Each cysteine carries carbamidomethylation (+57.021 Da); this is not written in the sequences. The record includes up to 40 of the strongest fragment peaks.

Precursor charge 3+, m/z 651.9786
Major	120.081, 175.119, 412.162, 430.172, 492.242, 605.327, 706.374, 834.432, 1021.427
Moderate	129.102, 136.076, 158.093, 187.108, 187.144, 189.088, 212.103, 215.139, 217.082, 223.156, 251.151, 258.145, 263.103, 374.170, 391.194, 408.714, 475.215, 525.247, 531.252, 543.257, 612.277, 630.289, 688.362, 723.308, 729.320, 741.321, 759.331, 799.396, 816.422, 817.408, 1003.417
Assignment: EYHLSEFDVQTLTSER
Posterior probability: 99%
Modified residues: none; Precursor mass error: +1.2 ppm; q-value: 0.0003; Protein: Aspartyl/glutamyl-tRNA(Asn/Gln) amidotransferase subunit B (gatB, P61348); Species: Treponema denticola; Precursor neutral mass: 1952.914 Da
Peak annotations: 430.172 is b3, 492.242 is y4, 706.374 is y6, 120.081 is imm. F, 175.119 is y1, 605.327 is y5, 412.162 is b3-H2O, 1021.427 is b8, 834.432 is y7, 391.194 is y3, 543.257 is b4, 741.321 is b6-H2O, 817.408 is y7-NH3, 251.151 is int. HL, 759.331 is b6, 187.144 is int. TL-CO, 525.247 is b4-H2O, 816.422 is y7-H2O, 136.076 is imm. Y, 612.277 is b5-H2O, 263.103 is int. FD, 1003.417 is b8-H2O, 408.714 is y7-H2O^2, 217.082 is int. SE, 630.289 is b5, 223.156 is int. HL-CO, 475.215 is y4-NH3, 374.170 is y3-NH3, 688.362 is y6-H2O, 215.139 is int. TL, 158.093 is y1-NH3, 189.088 is int. TS

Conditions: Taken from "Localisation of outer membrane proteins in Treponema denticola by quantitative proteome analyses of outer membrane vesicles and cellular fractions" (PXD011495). The sample originates from Treponema denticola ATCC 35405. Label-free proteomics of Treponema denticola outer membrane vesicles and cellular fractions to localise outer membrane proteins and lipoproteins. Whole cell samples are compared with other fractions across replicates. Conditions of this sample: strain: ATCC 35405. Proteolysis was carried out with trypsin. Spectra were acquired by HCD fragmentation; the instrument was Q Exactive.